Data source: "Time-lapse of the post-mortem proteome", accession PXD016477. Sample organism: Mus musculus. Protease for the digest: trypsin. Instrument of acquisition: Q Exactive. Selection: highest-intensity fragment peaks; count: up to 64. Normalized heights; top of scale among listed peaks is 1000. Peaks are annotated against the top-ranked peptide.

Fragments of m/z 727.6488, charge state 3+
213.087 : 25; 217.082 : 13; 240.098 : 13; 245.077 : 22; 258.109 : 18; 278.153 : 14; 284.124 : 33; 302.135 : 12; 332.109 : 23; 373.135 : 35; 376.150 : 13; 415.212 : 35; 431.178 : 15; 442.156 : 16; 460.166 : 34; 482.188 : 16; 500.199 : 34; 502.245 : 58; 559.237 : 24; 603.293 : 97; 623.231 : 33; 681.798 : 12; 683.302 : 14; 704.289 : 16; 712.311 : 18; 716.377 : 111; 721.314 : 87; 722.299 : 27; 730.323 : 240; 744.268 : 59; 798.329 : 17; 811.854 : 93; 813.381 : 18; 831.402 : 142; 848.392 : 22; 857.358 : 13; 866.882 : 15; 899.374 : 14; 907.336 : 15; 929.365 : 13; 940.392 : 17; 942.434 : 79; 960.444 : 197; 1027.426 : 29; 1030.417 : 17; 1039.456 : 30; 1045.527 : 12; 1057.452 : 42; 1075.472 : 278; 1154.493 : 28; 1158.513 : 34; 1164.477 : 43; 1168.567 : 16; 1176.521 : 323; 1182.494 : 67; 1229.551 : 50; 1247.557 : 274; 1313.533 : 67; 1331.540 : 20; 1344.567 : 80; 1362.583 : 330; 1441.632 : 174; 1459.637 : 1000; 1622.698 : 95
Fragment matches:
ion	m/z
y2 +MK	278.153
y3 +H	415.212
y4 +S	502.245
y5 +T	603.293
y6 +L	716.377
y7 +D	831.402
y8 +E	960.444
y9 +D	1075.472
y10 +T	1176.521
y11 +A	1247.557
y12 +D	1362.583
y12 2+	681.798
y13 +P	1459.637
y13 2+	730.323
y14 +Y	1622.698
y14 2+	811.854
b3 +VSD	302.135
b4 +E	431.178
b5 +Q	559.237
b6 +Y	722.299
y8-H2O	942.434
y10-H2O	1158.513
y11-H2O	1229.551
y12-H2O	1344.567
y13-H2O	1441.632
y13-H2O 2+	721.314
y15-H2O 2+	866.882
b3-H2O	284.124
b6-H2O	704.289
int. PD	213.087
int. TD	217.082
int. EQ-H2O	240.098
int. DE	245.077
int. EQ	258.109
int. SDE	332.109
int. DEQ	373.135
int. YPD	376.150
int. SDEQ	460.166
int. PDATD	500.199
First choice: VSDEQYPDATDEDLTSHMK (confidence 99%)
Calculated mass: 2179.9216 Da | Matched intensity: 86% | Protein: Osteopontin (Spp1, P10923) | Position in protein: 161-179 | Neutral mass: 2179.925 Da | Stretches of unproven order: V1-D3, M18-K19